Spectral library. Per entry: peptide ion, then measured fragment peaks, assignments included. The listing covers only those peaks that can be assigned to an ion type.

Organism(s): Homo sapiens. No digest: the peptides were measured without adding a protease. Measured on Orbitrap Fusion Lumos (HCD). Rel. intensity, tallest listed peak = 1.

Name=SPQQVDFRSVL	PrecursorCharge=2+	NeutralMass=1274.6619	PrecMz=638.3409
[120.081, 0.202] <imm(F)>
[132.102, 0.123] <y1>
[157.097, 0.514] <a2>
[167.082, 0.108] <b2-H2O>
[185.092, 0.455] <b2>
[198.123, 0.101] <internal-PQ-CO>
[226.118, 0.273] <internal-PQ>
[295.141, 0.135] <b3-H2O>
[313.151, 0.172] <b3>
[354.177, 0.150] <internal-PQQ>
[441.209, 0.313] <b4>
[474.305, 0.160] <y4>
[479.741, 0.114] <b8++>
[523.259, 0.170] <b9++>
[537.291, 0.523] <y9-H2O++>
[540.276, 0.108] <b5>
[563.786, 0.165] <b10-H2O++>
[564.283, 0.170] <b10-NH3++>
[572.788, 0.085] <b10++>
[573.294, 0.105] <b10++ M+1>
[586.310, 0.260] <y10-NH3++>
[594.822, 0.527] <y10++>
[621.374, 1.000] <y5>
[629.333, 0.105] <prec-H2O++>
[629.832, 0.160] <prec-H2O++ M+1>
[655.305, 0.122] <b6>
[736.400, 0.847] <y6>
[835.468, 0.973] <y7>
[946.498, 0.260] <y8-NH3>
[963.526, 0.982] <y8>
[1045.506, 0.121] <b9>
[1074.557, 0.314] <y9-NH3>
[1091.587, 0.689] <y9>
How sure: secure

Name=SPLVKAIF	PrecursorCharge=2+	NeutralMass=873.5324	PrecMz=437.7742
[120.081, 0.626] <imm(F)>
[157.097, 1.000] <a2>
[166.086, 0.841] <y1>
[183.150, 0.327] <internal-PL-CO>
[185.092, 0.488] <b2>
[211.144, 0.231] <internal-PL>
[213.159, 0.081] <internal-LV>
[228.171, 0.224] <internal-VK>
[279.170, 0.137] <y2>
[280.165, 0.139] <b3-H2O>
[298.176, 0.419] <b3>
[313.222, 0.148] <internal-KAI>
[394.257, 0.375] <y7++>
[397.246, 0.141] <b4>
[412.292, 0.606] <internal-LVKA>
[478.303, 0.286] <y4>
[509.344, 0.111] <internal-PLVKA>
[525.339, 0.106] <b5>
[577.371, 0.437] <y5>
[596.376, 0.474] <b6>
[622.428, 0.268] <internal-PLVKAI>
[690.454, 0.235] <y6>
[709.459, 0.121] <b7>
How sure: secure

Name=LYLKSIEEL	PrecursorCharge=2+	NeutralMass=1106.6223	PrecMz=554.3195
[114.091, 0.048] <y1-H2O>
[132.102, 0.591] <y1>
[136.076, 0.605] <imm(Y)>
[173.129, 0.063] <internal-SI-CO>
[201.124, 0.056] <internal-SI>
[231.099, 0.060] <internal-EE-CO>
[242.186, 0.081] <internal-LK>
[243.134, 0.500] <y2-H2O>
[249.160, 1.000] <a2>
[259.092, 0.055] <internal-EE>
[261.145, 0.074] <y2>
[277.154, 0.303] <b2>
[442.303, 0.060] <internal-LKSI>
[700.386, 0.275] <y6-H2O>
[718.400, 0.161] <y6>
[813.474, 0.116] <y7-H2O>
[831.481, 0.593] <y7>
[847.496, 0.270] <b7>
[958.524, 0.069] <b8-H2O>
[976.537, 0.232] <b8>
[994.545, 0.206] <y8>
How sure: secure

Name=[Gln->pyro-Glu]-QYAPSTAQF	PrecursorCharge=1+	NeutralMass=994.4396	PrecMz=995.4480
[166.086, 0.283] <y1>
[276.134, 0.873] <y2-H2O>
[294.145, 0.581] <y2>
[346.139, 0.315] <b3>
[415.199, 0.780] <a4>
[443.194, 0.846] <b4>
[512.214, 0.499] <b5-H2O>
[613.262, 0.451] <b6-H2O>
[650.315, 1.000] <y6>
How sure: secure

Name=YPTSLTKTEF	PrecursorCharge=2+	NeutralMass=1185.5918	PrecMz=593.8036
[120.081, 0.743] <imm(F)>
[136.076, 1.000] <imm(Y)>
[166.086, 0.474] <y1>
[233.129, 0.289] <a2>
[261.124, 0.299] <b2>
[277.118, 0.189] <y2-H2O>
[512.271, 0.424] <y9++>
[512.774, 0.431] <y9++ M+1>
[524.275, 0.120] <y4>
[625.321, 0.189] <y5>
[738.407, 0.143] <y6>
[825.435, 0.233] <y7>
[926.482, 0.452] <y8>
How sure: secure

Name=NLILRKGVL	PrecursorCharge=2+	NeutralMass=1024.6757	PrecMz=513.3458
[132.102, 0.122] <y1>
[200.140, 0.964] <a2>
[228.134, 0.490] <b2>
[270.181, 0.253] <y3-H2O>
[341.218, 0.159] <b3>
[399.782, 0.261] <y7++>
[504.834, 0.166] <prec-NH3++>
[572.388, 0.190] <y5>
[685.473, 0.717] <y6>
[798.557, 1.000] <y7>
How sure: secure